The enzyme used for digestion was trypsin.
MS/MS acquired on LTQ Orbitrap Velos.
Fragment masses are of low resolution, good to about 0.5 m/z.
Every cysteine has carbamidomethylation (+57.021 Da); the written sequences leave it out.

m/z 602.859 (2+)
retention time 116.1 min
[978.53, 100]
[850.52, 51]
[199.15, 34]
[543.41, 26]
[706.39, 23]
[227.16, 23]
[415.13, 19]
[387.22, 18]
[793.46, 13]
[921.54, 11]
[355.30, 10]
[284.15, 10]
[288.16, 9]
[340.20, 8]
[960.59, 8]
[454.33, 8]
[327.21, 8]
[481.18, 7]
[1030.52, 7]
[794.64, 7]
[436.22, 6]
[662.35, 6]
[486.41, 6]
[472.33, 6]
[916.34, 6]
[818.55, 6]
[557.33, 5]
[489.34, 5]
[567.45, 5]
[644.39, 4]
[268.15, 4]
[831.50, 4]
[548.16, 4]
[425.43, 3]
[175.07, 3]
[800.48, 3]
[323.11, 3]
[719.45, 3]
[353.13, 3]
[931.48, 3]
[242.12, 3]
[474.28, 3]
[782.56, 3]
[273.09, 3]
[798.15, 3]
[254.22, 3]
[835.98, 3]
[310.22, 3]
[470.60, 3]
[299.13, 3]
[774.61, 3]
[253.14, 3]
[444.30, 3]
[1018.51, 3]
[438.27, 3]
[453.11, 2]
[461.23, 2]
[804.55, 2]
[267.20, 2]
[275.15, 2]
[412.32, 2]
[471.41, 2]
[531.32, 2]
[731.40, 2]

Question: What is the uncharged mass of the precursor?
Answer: Take the m/z, subtract 1.00728, multiply what remains by 2, and you get 1203.703 Da.

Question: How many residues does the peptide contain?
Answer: Its length is 12 residues.

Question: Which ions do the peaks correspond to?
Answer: 175.07 y1 +R; 288.16 y2 +I; 387.22 y3 +V; 486.41 y4 +V; 543.41 y5 +G; 706.39 y6 +Y; 793.46 y7 +S; 850.52 y8 +G; 921.54 y9 +A; 461.23 y9^2; 978.53 y10 +G; 227.16 b2 +II; 284.15 b3 +G; 355.30 b4 +A; 412.32 b5 +G; 662.35 b7 +SY; 719.45 b8 +G; 818.55 b9 +V; 1030.52 b11 +VI; 960.59 y10-H2O; 644.39 b7-H2O; 800.48 b9-H2O; 199.15 a2; 327.21 a4; 794.64 y7+i

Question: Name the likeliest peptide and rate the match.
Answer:
#1 IIGAGSYGVVIR (near certain)

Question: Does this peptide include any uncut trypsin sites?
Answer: The peptide contains none.